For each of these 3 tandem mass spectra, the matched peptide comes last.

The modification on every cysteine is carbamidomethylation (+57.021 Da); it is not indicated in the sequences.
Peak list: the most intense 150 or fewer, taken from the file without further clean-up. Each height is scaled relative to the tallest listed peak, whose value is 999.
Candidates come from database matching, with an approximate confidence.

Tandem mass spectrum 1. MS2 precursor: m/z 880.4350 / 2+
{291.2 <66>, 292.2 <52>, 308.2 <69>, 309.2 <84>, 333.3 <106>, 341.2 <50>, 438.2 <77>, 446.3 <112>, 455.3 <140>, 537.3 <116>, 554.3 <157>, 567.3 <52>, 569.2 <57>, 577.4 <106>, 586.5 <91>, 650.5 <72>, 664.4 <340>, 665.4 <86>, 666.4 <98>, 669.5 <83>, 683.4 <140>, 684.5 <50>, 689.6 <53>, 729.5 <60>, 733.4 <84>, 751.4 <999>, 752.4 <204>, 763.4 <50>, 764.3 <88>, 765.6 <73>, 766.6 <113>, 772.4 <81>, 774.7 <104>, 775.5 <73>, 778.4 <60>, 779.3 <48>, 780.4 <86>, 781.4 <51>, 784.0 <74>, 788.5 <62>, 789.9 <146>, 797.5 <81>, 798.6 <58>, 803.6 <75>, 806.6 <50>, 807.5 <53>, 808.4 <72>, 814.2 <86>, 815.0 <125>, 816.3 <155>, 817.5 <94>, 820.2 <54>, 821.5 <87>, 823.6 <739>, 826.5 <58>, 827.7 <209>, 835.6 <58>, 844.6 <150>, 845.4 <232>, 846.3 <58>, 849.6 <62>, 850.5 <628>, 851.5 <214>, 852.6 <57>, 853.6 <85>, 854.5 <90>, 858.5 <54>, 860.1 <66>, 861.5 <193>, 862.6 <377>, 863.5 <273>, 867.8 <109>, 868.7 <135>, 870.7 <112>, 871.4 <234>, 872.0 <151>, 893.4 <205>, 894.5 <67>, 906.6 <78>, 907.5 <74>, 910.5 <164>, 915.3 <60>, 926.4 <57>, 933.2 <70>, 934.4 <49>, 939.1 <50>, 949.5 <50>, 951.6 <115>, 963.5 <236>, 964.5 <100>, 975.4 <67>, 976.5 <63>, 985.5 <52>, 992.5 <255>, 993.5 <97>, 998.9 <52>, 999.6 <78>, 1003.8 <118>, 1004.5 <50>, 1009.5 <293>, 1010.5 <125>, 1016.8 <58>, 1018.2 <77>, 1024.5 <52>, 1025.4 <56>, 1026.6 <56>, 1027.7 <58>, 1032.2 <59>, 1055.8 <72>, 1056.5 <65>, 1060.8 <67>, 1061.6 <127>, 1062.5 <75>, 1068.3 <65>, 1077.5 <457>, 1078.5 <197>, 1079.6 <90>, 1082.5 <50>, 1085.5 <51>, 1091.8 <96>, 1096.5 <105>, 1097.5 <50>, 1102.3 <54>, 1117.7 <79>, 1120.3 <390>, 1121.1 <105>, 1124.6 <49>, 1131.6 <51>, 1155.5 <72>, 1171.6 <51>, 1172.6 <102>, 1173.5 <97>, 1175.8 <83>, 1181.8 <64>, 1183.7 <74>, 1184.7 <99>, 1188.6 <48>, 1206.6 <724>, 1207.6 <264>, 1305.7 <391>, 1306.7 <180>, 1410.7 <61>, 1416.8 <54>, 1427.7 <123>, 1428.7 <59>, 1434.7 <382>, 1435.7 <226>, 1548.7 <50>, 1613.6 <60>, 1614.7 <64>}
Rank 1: NPNEVENLVSSMLGEK, 90%
Formula: C73H122N20O28S; Backbone bonds with an ion: 13 of 15
Fragment assignments: 751.4 y7, 823.6 y15 2+, 1206.6 y11, 850.5 y8, 1077.5 y10, 1305.7 y12, 1434.7 y13, 664.4 y6, 1009.5 b9, 1207.6 y11 isotope, 992.5 b9-NH3, 963.5 y9, 871.4 p-H2O 2+, 1435.7 y13 isotope, 851.5 y8 isotope, 893.4 b8-NH3, 752.4 y7 isotope, 1306.7 y12 isotope, 910.5 b8, 554.3 b5, 683.4 b6, 455.3 b4, 1010.5 b9 isotope, 1427.7 b13, 537.3 b5-NH3, 446.3 y4, 577.4 y5, 333.3 y3, 1096.5 b10, 964.5 y9 isotope, 993.5 b9-NH3 isotope, 438.2 b4-NH3, 1183.7 b11, 1155.5 a11, 894.5 b8-NH3 isotope, 1410.7 b13-NH3, 1428.7 b13 isotope, 1416.8 y13-H2O, 1548.7 y14, 684.5 b6 isotope, 1097.5 b10 isotope, 1188.6 y11-H2O

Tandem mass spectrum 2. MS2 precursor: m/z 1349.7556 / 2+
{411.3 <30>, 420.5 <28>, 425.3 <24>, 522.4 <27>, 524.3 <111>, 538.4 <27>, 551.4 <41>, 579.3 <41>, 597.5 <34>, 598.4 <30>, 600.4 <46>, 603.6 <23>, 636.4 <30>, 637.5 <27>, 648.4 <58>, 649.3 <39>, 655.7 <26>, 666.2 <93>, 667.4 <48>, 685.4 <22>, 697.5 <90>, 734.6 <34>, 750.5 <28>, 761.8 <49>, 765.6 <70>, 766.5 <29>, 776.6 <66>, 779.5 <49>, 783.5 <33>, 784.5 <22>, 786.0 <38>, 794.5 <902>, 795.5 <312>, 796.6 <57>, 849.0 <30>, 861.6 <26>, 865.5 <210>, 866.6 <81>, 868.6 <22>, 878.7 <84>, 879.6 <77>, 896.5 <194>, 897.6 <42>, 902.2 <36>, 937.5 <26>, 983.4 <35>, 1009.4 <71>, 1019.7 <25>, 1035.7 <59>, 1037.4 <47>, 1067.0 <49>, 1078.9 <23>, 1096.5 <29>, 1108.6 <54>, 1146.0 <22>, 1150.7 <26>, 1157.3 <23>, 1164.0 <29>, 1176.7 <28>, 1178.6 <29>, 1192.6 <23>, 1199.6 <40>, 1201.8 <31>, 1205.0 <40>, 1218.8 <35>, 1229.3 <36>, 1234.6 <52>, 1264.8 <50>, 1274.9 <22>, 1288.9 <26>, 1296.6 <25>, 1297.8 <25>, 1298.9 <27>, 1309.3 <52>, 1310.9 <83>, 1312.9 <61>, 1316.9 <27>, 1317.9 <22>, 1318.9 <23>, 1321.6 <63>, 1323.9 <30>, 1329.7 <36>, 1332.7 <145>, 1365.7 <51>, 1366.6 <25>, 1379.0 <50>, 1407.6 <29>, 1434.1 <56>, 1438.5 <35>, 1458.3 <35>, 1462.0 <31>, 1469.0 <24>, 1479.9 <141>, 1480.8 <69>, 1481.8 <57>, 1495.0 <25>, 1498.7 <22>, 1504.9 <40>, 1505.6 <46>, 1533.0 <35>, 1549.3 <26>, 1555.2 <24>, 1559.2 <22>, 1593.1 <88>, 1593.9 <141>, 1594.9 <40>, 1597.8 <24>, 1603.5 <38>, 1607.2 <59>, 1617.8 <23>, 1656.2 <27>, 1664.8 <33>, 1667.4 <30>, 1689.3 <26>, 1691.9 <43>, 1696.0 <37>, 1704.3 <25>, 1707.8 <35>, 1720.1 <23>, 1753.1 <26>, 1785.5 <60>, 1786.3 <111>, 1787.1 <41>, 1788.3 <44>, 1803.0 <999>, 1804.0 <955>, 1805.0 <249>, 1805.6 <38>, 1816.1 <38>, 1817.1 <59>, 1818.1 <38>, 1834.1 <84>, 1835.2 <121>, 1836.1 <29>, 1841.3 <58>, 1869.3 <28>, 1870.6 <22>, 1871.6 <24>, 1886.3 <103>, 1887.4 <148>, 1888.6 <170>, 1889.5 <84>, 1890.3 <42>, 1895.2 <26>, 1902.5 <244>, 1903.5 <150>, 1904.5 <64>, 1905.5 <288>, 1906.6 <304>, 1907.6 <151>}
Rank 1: ELLQLSIVPILNTNDAVAPPPQIDK, 99%
Formula: C122H204N30O38; Backbone bonds with an ion: 12 of 24
Fragment assignments: 1803.0 y17, 1804.0 y17 isotope, 794.5 y7, 795.5 y7 isotope, 865.5 y8, 896.5 b8, 1479.9 y14, 697.5 y6, 1593.1 y15, 1834.1 b17, 878.7 b8-H2O, 866.6 y8 isotope, 1480.8 y14 isotope, 1817.1 b17-NH3, 1035.7 y10, 1365.7 y13, 1264.8 y12, 779.5 b7-H2O, 600.4 y5, 897.6 b8 isotope, 579.3 b5-H2O, 1816.1 b17-H2O, 1818.1 b17-NH3 isotope, 597.5 b5, 1201.8 b11-H2O, 1316.9 b12-NH3, 1150.7 y11, 1366.6 y13 isotope, 1317.9 b12-NH3 isotope, 868.6 a8

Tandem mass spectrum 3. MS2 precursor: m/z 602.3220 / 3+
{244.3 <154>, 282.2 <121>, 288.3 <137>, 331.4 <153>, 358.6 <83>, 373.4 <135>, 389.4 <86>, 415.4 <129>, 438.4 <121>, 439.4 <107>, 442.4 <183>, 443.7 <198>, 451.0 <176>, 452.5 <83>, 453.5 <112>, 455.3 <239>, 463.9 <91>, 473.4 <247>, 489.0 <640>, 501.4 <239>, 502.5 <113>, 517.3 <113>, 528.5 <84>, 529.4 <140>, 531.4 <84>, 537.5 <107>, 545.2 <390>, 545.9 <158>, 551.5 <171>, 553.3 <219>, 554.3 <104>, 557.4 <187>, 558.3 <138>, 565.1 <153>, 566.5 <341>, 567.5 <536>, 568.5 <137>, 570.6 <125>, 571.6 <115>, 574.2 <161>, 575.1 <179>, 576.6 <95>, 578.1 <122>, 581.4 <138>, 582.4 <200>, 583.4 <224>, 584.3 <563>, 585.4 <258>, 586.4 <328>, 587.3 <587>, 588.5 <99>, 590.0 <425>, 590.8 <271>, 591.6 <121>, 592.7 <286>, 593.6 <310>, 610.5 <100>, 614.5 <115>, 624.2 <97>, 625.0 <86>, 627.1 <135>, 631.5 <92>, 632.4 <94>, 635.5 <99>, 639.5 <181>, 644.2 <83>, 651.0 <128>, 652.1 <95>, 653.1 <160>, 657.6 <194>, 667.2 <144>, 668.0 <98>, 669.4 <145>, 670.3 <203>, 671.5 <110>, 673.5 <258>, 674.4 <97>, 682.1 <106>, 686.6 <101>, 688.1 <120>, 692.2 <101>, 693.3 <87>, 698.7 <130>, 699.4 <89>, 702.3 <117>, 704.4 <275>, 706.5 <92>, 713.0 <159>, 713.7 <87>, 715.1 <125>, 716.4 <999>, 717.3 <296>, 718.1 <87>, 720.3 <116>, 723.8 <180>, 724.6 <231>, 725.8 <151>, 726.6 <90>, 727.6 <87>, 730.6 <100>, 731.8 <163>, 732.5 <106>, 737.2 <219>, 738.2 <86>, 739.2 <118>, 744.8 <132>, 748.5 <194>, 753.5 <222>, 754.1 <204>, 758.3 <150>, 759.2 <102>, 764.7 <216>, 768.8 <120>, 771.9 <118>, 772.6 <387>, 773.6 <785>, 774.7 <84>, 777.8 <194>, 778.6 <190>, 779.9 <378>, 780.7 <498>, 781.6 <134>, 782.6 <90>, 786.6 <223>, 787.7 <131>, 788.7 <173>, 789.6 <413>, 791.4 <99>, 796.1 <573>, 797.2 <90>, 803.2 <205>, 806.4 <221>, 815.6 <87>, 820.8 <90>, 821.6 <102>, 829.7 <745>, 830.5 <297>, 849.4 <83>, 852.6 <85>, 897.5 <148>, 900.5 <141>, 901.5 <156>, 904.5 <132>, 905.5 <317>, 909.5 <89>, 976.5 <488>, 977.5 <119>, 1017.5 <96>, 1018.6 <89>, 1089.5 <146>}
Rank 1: VTVPCFSLEDALNVIK, 90%
Formula: C81H133N19O25S; Backbone bonds with an ion: 10 of 15
Fragment assignments: 773.6 b14 2+, 772.6 y7, 586.4 y5, 704.4 b6, 473.4 y4, 803.2 y14 2+, 657.6 y6, 557.4 b5, 575.1 b10 2+, 551.5 y10 2+, 901.5 y8, 667.2 b12 2+, 904.5 b8, 610.5 b11 2+, 791.4 b7

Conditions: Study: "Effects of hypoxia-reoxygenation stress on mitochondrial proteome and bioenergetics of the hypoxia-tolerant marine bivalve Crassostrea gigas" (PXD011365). The sample analysed here came from Magallana gigas. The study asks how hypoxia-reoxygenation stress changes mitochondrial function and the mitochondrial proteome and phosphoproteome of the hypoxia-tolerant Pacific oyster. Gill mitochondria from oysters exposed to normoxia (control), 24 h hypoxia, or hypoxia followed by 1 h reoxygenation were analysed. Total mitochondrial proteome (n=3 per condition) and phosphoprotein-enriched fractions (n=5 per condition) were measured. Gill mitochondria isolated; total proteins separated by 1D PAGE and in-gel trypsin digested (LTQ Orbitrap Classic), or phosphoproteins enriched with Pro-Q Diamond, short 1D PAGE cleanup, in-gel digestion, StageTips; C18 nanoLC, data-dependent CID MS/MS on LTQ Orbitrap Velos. The digestion used trypsin. MS2 resolution: low (0.5 m/z tolerance).